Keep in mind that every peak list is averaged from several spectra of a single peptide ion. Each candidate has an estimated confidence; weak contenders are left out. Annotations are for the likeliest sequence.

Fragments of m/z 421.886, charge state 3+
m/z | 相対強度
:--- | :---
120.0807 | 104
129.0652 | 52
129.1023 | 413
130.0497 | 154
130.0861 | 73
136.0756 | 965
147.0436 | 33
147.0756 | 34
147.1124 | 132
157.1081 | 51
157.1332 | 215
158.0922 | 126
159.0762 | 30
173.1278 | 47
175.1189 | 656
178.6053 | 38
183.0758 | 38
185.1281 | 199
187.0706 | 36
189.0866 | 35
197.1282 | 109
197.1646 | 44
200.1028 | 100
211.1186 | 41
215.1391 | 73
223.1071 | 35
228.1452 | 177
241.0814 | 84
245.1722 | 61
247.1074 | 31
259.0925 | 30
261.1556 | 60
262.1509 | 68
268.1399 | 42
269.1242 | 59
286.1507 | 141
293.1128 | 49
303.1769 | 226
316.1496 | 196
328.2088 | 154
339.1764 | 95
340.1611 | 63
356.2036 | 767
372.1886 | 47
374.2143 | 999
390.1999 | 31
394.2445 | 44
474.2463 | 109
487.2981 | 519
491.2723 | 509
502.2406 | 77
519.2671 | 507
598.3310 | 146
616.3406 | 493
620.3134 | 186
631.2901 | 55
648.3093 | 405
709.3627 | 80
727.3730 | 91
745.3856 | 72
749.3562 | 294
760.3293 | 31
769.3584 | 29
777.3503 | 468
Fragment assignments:
m/z 175.1189: y1 +R
m/z 303.1769: y2 +Q
m/z 374.2143: y3 +A
m/z 487.2981: y4 +I
m/z 616.3406: y5 +E
m/z 745.3856: y6 +E
m/z 228.1452: b2 +RA
m/z 356.2036: b3 +Q
m/z 178.6053: b3++
m/z 519.2671: b4 +Y
m/z 648.3093: b5 +E
m/z 777.3503: b6 +E
m/z 157.1081: y1-H2O
m/z 158.0922: y1-NH3
m/z 286.1507: y2-NH3
m/z 598.3310: y5-H2O
m/z 727.3730: y6-H2O
m/z 211.1186: b2-NH3
m/z 339.1764: b3-NH3
m/z 502.2406: b4-NH3
m/z 760.3293: b6-NH3
m/z 328.2088: a3
m/z 491.2723: a4
m/z 620.3134: a5
m/z 749.3562: a6
m/z 157.1332: int IA-CO
m/z 185.1281: int IA
m/z 200.1028: int AQ
m/z 241.0814: int EE-H2O
m/z 259.0925: int EE
m/z 293.1128: int YE
m/z 136.0756: immonium Y
Possible sequences: {"RAQYEEIAQR": 0.99}
Theoretical neutral mass: 1262.6367 Da | Backbone bonds with an ion: 8 of 9

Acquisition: Sample from Homo sapiens. MS2 fragmentation method: HCD.